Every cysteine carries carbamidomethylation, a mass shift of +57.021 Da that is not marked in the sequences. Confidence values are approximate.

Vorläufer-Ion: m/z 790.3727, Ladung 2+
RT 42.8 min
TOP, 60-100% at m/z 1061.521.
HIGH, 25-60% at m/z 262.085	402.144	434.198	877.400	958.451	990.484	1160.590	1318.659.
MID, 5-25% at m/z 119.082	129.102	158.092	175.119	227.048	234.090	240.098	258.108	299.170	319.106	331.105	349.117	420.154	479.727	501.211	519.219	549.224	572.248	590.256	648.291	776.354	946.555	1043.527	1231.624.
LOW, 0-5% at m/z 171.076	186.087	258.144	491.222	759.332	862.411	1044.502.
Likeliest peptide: TCSAVALTQVDSGDR
Est. probability: 99%
Other contenders: none
Formula: C62H106N20O26S
Share of listed intensity explained: 80%
Bonds covered: 11 of 14
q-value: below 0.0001
Protein match: 60S ribosomal protein L7a (A0A7M6UVP5)
Species: Nasonia vitripennis
Assignments:
158.092 → y1-17
175.119 → y1
234.090 → a2
258.144 → int SAV
262.085 → b2
319.106 → int CSA
331.105 → b3-18
349.117 → b3
402.144 → b4-18
420.154 → b4
434.198 → y4
501.211 → b5-18
519.219 → b5
549.224 → y5
572.248 → b6-18
590.256 → b6
648.291 → y6
759.332 → y7-17
776.354 → y7
877.400 → y8
990.484 → y9
1044.502 → y10-17
1061.521 → y10
1160.590 → y11
1231.624 → y12
1318.659 → y13

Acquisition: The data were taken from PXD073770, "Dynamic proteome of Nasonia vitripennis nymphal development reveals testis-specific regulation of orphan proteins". Source species: Nasonia vitripennis. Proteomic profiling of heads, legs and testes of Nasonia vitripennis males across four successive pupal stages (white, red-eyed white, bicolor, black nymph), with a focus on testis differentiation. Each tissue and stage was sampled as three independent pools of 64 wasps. Proteins were proteolysed with trypsin. Note that the instrument was Q Exactive HF.